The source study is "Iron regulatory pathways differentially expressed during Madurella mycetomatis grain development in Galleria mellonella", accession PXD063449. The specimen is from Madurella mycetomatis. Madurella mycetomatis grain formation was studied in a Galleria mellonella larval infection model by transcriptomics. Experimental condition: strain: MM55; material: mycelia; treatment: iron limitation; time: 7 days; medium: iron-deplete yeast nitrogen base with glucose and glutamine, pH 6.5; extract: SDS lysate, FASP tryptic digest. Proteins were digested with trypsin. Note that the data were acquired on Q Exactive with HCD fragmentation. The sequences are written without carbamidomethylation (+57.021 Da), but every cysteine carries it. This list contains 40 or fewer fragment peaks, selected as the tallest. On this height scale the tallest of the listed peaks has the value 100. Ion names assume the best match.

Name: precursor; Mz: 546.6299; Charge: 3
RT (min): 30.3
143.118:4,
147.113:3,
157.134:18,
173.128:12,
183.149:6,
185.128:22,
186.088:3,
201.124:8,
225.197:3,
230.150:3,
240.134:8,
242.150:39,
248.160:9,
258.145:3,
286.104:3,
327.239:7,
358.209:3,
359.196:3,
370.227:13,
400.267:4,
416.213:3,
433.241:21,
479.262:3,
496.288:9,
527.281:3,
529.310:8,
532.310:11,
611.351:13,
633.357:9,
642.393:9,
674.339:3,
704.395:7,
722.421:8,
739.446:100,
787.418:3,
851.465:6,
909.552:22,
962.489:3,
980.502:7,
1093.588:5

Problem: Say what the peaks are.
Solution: y1 (147.113) | y2 (248.160) | y4 (433.241) | y5 (532.310) | y6 (633.357) | y7 (704.395) | y8 (851.465) | y9 (980.502) | y10 (1093.588) | y11++ (611.351) | b2 (201.124) | b7 (787.418) | y2-H2O (230.150) | y3-H2O (358.209) | y3-NH3 (359.196) | y4-NH3 (416.213) | y5-NH3++ (258.145) | y9-H2O (962.489) | b5-H2O (527.281) | a2 (173.128)

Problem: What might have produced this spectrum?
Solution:
1. LSSEKIEFATVGQTK | near certain, 99%
Apparently also in the isolation window: ALGLPIERPK, 2+, precursor 547.34. Ions: b2 (185.128) | b3 (242.150) | y3 (400.267) | y4 (529.310) | y5 (642.393) | y6 (739.446) | y8 (909.552)